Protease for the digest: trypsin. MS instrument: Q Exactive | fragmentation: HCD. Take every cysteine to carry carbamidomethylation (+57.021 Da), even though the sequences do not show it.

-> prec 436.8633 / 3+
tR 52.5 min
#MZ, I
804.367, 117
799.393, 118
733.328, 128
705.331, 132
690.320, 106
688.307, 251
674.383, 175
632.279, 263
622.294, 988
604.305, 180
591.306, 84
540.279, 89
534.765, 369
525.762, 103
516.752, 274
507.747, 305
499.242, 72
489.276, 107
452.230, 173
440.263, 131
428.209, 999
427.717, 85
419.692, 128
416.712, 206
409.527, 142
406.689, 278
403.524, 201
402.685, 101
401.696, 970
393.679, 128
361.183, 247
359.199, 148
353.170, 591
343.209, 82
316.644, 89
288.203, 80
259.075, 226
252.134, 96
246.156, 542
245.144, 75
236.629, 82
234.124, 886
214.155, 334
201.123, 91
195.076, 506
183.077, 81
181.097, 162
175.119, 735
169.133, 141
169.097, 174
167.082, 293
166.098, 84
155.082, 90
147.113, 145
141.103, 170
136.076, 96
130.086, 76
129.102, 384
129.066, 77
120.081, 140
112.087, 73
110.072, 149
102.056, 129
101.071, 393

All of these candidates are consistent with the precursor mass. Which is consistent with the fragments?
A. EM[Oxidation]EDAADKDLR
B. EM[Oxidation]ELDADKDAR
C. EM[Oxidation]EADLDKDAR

Candidate C, EM[Oxidation]EADLDKDAR. Ion types: b and y; matched: 5 for A, 9 for B and 11 for C.

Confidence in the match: secure, 99%
Ions assigned: 102.06: a1 | 112.09: immonium R-NH3 | 175.12: y1 | 181.10: y3 2+ | 236.63: y4-NH3 2+ | 245.14: y4 2+ | 246.16: y2 | 259.08: b2-H2O | 359.20: y6 2+ | 361.18: y3 | 416.71: y7 2+ | 452.23: y8 2+ | 489.28: y4 | 507.75: y9-H2O 2+ | 516.75: y9 2+ | 604.31: y5